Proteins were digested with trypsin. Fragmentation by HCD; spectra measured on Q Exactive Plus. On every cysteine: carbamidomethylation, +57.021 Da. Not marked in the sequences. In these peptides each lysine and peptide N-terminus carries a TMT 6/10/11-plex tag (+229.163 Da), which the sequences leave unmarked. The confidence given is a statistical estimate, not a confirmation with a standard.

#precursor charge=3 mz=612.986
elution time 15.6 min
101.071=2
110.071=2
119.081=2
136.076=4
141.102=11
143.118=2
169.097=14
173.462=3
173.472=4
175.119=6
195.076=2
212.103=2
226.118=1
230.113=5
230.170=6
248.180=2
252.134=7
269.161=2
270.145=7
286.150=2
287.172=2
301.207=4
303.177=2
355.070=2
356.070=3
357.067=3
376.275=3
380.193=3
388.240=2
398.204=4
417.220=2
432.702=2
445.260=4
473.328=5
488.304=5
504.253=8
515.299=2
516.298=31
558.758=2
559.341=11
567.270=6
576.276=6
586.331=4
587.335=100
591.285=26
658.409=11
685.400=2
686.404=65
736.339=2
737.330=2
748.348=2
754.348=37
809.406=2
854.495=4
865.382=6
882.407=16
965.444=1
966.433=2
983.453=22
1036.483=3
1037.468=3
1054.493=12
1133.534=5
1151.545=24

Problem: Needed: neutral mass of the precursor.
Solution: 1835.936 Da, calculated as (m/z − 1.00728) × 3.

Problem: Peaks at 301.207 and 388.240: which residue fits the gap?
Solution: The residue mass of serine (S) is 87.032, which matches the gap of 87.033.

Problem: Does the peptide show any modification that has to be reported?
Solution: The answer is no.

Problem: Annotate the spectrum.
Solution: {"175.12": "y1", "303.18": "y2", "417.22": "y3", "504.25": "y4", "591.29": "y5", "754.35": "y6", "882.41": "y7", "983.45": "y8", "1054.49": "y9", "1151.55": "y10", "576.28": "y10²⁺", "301.21": "b1", "388.24": "b2", "445.26": "b3", "516.30": "b4", "587.34": "b5", "686.40": "b6", "854.50": "b8", "286.15": "y2-NH3", "736.34": "y6-H2O", "865.38": "y7-NH3", "432.70": "y7-H2O²⁺", "965.44": "y8-H2O", "966.43": "y8-NH3", "1036.48": "y9-H2O", "1037.47": "y9-NH3", "1133.53": "y10-H2O", "567.27": "y10-H2O²⁺", "488.30": "a4", "559.34": "a5", "658.41": "a6", "141.10": "int(PA-CO)", "169.10": "int(PA)", "212.10": "int(TQ-H2O)", "230.11": "int(TQ)", "252.13": "int(PAT-H2O)", "270.15": "int(PAT)", "398.20": "int(PATQ)", "101.07": "immonium Q", "136.08": "immonium Y", "230.17": "whole tag"}

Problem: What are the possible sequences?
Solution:
1. ASGAAVPATQYSSNQR, 99%